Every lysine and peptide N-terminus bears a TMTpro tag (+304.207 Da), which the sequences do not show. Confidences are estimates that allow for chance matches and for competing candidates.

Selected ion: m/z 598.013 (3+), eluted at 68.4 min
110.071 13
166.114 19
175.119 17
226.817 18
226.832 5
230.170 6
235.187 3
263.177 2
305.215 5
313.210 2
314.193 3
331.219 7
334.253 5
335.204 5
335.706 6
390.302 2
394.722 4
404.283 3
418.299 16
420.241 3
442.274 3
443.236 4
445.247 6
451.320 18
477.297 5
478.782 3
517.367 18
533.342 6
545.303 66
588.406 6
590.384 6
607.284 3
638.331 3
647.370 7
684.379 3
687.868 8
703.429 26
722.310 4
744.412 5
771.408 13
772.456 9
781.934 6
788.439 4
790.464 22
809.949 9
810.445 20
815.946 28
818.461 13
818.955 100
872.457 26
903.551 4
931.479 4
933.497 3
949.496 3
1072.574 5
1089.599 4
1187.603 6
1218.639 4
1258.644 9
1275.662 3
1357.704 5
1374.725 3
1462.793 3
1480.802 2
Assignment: LVADSITSQLERR
Assignment confidence: 99%
Calculated monoisotopic mass: 1791.0175 Da
Bond coverage: 9 of 12
Observed mass: 1791.017 Da
Annotation: y2++ 166.11, y1 175.12, intact tag 305.22, y2-H2O 313.21, y2-NH3 314.19, y2 331.22, a1 390.30, y6++ 394.72, b1 418.30, y3-NH3 443.24, y7++ 445.25, b2 517.37, y9++ 545.30, b3 588.41, y11++ 638.33, y5-NH3 684.38, y12++ 687.87, b4 703.43, y6-NH3 771.41, b5-H2O 772.46, y6 788.44, b5 790.46, y7-NH3 872.46, b6 903.55, y9-NH3 1072.57, y9 1089.60, y10-NH3 1187.60, y11-NH3 1258.64, y11 1275.66, y12-NH3 1357.70, y12 1374.73

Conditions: The peptides come from proteins digested with trypsin. Measurements were performed with Orbitrap Fusion Lumos as the instrument.